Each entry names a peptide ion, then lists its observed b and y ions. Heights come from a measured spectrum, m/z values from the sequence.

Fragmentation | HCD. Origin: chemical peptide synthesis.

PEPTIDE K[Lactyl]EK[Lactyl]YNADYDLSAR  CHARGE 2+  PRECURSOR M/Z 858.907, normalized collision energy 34
175.119 <0.22> (y1)
246.156 <0.08> (y2)
330.166 <0.49> (b2)
333.188 <0.17> (y3)
446.272 <0.59> (y4)
530.282 <0.81> (b3)
561.299 <0.17> (y5)
693.345 <0.05> (b4)
724.362 <0.55> (y6)
839.389 <0.37> (y7)
910.427 <0.42> (y8)
1024.469 <0.85> (y9)
1187.533 <1.00> (y10)
1387.649 <0.59> (y11)
1516.691 <0.21> (y12)

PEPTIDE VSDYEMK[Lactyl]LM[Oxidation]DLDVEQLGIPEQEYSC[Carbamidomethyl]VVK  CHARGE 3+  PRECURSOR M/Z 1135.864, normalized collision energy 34
147.113 <1.00> (y1)
173.128 <0.70> (y3 2+)
187.108 <0.28> (b2)
246.181 <0.46> (y2)
302.135 <0.40> (b3)
594.241 <0.38> (b5)
725.281 <0.57> (b6)
925.397 <0.40> (b7)
1408.678 <0.37> (y12)
1528.655 <0.33> (b12)

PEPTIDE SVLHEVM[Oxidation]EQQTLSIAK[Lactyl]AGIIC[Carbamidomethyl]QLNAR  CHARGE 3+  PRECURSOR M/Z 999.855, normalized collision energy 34
175.119 <1.00> (y1)
187.108 <0.23> (b2)
246.156 <0.22> (y2)
300.192 <0.16> (b3)
360.199 <0.30> (y3)
437.251 <0.19> (b4)
471.223 <0.14> (b8 2+)
473.283 <0.21> (y4)
566.293 <0.33> (b5)
601.342 <0.20> (y5)
649.806 <0.26> (b11 2+)
665.362 <0.30> (b6)
693.880 <0.30> (y12 2+)
812.397 <0.37> (b7)
941.440 <0.28> (b8)
1044.562 <0.38> (y9)
1069.498 <0.48> (b9)
1197.557 <0.36> (b10)
1411.689 <0.16> (b12)
1682.842 <0.16> (b15)

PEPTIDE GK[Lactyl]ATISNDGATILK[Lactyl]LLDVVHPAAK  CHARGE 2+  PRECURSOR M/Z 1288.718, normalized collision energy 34
147.113 <0.07> (y1)
218.150 <0.13> (y2)
258.145 <0.67> (b2)
289.187 <0.13> (y3)
329.182 <0.43> (b3)
386.240 <1.00> (y4)
430.230 <0.28> (b4)
523.299 <0.40> (y5)
543.314 <0.05> (b5)
622.367 <0.18> (y6)
721.436 <0.28> (y7)
836.462 <0.28> (y8)
949.547 <0.23> (y9)
1062.631 <0.37> (y10)
1262.747 <0.38> (y11)
1375.831 <0.46> (y12)
1488.915 <0.14> (y13)
1589.963 <0.27> (y14)
1661.000 <0.06> (y15)
1718.021 <0.20> (y16)
1833.048 <0.05> (y17)
1947.091 <0.04> (y18)

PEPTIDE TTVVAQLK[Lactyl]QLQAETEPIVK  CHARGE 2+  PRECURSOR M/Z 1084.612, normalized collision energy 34
147.113 <0.08> (y1)
203.103 <0.19> (b2)
246.181 <0.24> (y2)
302.171 <0.33> (b3)
359.265 <0.05> (y3)
401.239 <0.16> (b4)
456.318 <1.00> (y4)
472.277 <0.12> (b5)
564.319 <0.05> (y10 2+)
585.361 <0.08> (y5)
600.335 <0.07> (b6)
677.390 <0.04> (b12 2+)
686.408 <0.22> (y6)
713.419 <0.10> (b7)
815.451 <0.16> (y7)
886.488 <0.27> (y8)
913.535 <0.03> (b8)
1014.547 <0.20> (y9)
1041.594 <0.03> (b9)
1127.631 <0.27> (y10)
1154.678 <0.03> (b10)
1255.689 <0.23> (y11)
1353.774 <0.02> (b12)
1455.805 <0.29> (y12)
1568.889 <0.15> (y13)
1696.948 <0.05> (y14)
1767.985 <0.08> (y15)
1867.053 <0.02> (y16)

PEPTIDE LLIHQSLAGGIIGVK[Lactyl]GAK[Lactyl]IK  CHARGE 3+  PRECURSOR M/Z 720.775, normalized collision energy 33
147.113 <0.18> (y1)
260.197 <0.15> (y2)
394.747 <0.20> (y6 2+)
444.282 <0.13> (y7 2+)
460.313 <0.19> (y3)
472.792 <0.05> (y8 2+)
477.318 <0.04> (b4)
495.790 <0.05> (b10 2+)
529.334 <0.08> (y9 2+)
531.350 <0.12> (y4)
588.372 <0.78> (y5)
605.377 <0.10> (b5)
692.409 <0.13> (b6)
788.488 <0.61> (y6)
805.493 <0.22> (b7)
876.530 <0.19> (b8)
887.556 <0.17> (y7)
933.552 <0.12> (b9)
944.578 <1.00> (y8)
990.573 <1.00> (b10)
1057.662 <0.30> (y9)
1103.657 <0.54> (b11)
1216.741 <0.08> (b12)
1273.763 <0.08> (b13)
1372.831 <0.09> (b14)

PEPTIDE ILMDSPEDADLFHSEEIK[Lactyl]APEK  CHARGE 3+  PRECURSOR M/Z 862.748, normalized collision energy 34
147.113 <0.59> (y1)
227.175 <0.92> (b2)
276.155 <0.14> (y2)
373.208 <1.00> (y3)
444.245 <0.47> (y4)
644.361 <0.13> (y5)
886.488 <0.14> (y7)
1013.984 <0.41> (y17 2+)
1057.500 <0.38> (y18 2+)
1102.563 <0.40> (y9)
1180.534 <0.18> (y20 2+)
1239.622 <0.37> (y10)
1386.690 <0.22> (y11)

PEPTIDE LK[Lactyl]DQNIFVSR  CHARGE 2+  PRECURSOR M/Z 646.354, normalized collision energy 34
175.119 <0.40> (y1)
262.151 <0.19> (y2)
314.207 <0.19> (b2)
361.219 <0.09> (y3)
508.288 <0.29> (y4)
621.372 <0.09> (y5)
671.336 <0.03> (b5)
735.415 <0.18> (y6)
863.473 <0.27> (y7)
978.500 <1.00> (y8)
1178.616 <0.13> (y9)

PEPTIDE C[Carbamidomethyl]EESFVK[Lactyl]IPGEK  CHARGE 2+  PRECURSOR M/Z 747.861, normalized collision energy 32
147.113 <0.10> (y1)
276.155 <0.03> (y2)
333.177 <0.08> (y3)
421.753 <0.01> (y7 2+)
430.230 <1.00> (y4)
495.287 <0.01> (y8 2+)
506.155 <0.01> (b4)
543.314 <0.18> (y5)
581.776 <0.01> (b9 2+)
603.324 <0.01> (y10 2+)
743.430 <0.22> (y6)
842.498 <0.08> (y7)
952.408 <0.02> (b7)
989.567 <0.09> (y8)
1076.599 <0.09> (y9)
1205.641 <0.13> (y10)
1334.684 <0.02> (y11)
1348.609 <0.01> (b11)

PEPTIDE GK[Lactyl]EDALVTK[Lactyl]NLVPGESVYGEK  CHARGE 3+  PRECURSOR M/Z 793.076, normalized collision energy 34
147.113 <0.06> (y1)
258.145 <0.14> (b2)
333.177 <0.04> (y3)
387.187 <0.06> (b3)
483.232 <0.19> (y9 2+)
496.240 <0.16> (y4)
502.214 <0.02> (b4)
573.251 <0.03> (b5)
595.309 <0.05> (y5)
657.351 <0.02> (b11 2+)
682.341 <0.06> (y6)
686.336 <0.09> (b6)
785.404 <0.11> (b7)
811.383 <0.03> (y7)
868.405 <0.14> (y8)
886.452 <0.03> (b8)
938.507 <0.14> (y17 2+)
965.457 <1.00> (y9)
1064.526 <0.15> (y10)
1086.568 <0.02> (b9)
1200.611 <0.04> (b10)
1291.653 <0.03> (y12)
1313.695 <0.03> (b11)